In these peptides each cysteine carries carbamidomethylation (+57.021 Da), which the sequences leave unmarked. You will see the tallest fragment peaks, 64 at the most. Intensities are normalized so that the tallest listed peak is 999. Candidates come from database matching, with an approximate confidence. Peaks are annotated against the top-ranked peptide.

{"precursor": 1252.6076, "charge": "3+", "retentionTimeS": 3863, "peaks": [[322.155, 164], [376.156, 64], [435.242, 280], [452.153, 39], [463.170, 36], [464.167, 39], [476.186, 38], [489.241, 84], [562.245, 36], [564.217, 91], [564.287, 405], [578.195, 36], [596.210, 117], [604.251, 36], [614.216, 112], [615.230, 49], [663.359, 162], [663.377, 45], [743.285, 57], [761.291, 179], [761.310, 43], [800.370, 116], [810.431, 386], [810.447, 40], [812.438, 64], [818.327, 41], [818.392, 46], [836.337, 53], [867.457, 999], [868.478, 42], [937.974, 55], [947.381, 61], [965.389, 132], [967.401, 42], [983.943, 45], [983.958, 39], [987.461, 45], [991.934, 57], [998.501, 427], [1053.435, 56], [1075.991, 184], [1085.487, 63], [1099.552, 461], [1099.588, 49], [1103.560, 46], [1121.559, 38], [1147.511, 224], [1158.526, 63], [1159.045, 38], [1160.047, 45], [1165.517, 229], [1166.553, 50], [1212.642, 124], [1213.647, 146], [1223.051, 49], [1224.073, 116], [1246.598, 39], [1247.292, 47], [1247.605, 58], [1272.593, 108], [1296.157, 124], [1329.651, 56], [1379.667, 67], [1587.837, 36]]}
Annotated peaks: 663.377 [y5]; 810.447 [y6 +F]; 867.457 [y7 +G]; 998.501 [y8 +M]; 1099.552 [y9 +T]; 1212.642 [y10 +L]; 1587.837 [y13 +FEV]; 937.974 [y15(2+) +TW]; 1247.605 [y21(2+)]; 1296.157 [y22(2+) +P]; 761.310 [b6]; 818.327 [b7 +G]; 965.389 [b8 +F]; 1165.517 [b10 +SL]; 1121.559 [y19-H2O(2+)]; 743.285 [b6-H2O]; 947.381 [b8-H2O]; 1147.511 [b10-H2O]; 1246.598 [prec-H2O(3+)]; 1213.647 [y10 M+1]
Interpretation: EGYTYFGFSLPFSGSQITWFEVLTMGFVEIFR
Posterior probability: 90%
Chemical formula: C182H251N37O48S
Theoretical neutral mass: 3754.8058 Da
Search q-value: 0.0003
Source protein: Chloroplast light-harvesting protein CP29 Lhcb4 (A4QPH7)
Location: 158-189
Observed mass: 3754.801 Da

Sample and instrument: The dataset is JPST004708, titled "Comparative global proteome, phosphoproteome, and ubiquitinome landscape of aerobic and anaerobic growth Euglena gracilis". Sample origin: Euglena gracilis. Sample details: strain: NIES-48; material: cells; treatment: anaerobic (sealed, dark, no shaking, 2 days); medium: nitrogen-free modified Cramer-Myers medium pH 3.5; extract: K-epsilon-GG ubiquitin remnant peptide enrichment; method: timsTOF HT, 60 min gradient, DDA. Digestion: trypsin.